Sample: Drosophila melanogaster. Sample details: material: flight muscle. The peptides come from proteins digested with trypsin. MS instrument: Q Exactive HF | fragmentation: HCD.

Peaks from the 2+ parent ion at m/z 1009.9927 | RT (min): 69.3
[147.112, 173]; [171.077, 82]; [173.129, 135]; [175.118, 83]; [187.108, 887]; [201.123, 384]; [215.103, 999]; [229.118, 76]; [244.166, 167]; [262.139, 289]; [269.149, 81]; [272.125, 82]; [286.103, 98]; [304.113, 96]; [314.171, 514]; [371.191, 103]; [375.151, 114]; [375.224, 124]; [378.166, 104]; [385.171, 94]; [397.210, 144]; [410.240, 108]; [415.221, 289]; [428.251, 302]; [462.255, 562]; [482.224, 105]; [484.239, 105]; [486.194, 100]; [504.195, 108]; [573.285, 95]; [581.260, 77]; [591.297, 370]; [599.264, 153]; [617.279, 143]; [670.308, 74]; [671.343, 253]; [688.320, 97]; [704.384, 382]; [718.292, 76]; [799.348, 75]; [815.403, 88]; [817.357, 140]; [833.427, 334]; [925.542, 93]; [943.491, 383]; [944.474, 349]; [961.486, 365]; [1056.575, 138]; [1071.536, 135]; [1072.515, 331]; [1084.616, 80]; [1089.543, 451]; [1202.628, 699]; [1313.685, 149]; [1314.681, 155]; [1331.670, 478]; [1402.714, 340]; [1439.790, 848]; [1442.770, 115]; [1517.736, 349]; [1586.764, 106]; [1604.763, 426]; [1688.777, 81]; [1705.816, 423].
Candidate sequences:
1) DVVTSDAELQQELESLDK | almost certain
PTMs: none; Molecular formula: C84H139N21O36; Error: +0.8 ppm; Share of listed intensity explained: 73%; Neutral mass: 2017.971 Da; Order taken from the database: D1-V2
Identified fragments: {"y1": 147.112, "y2": 262.139, "y3": 375.224, "y4": 462.255, "y5": 591.297, "y6": 704.384, "y7": 833.427, "y8": 961.486, "y9": 1089.543, "y10": 1202.628, "y11": 1331.670, "y12": 1402.714, "y13": 1517.736, "y14": 1604.763, "y15": 1705.816, "b2": 215.103, "b3": 314.171, "b4": 415.221, "b6": 617.279, "b7": 688.320, "b8": 817.357, "y5-H2O": 573.285, "y9-H2O": 1071.536, "y9-NH3": 1072.515, "y14-H2O": 1586.764, "y15-NH3": 1688.777, "b4-H2O": 397.210, "b5-H2O": 484.239, "b6-H2O": 599.264, "b7-H2O": 670.308, "b8-H2O": 799.348, "a2": 187.108, "int. VT-CO": 173.129, "int. VT": 201.123, "int. LD": 229.118, "int. TSD-H2O": 286.103, "int. TSD": 304.113, "int. ELQ": 371.191, "int. TSDA": 375.151}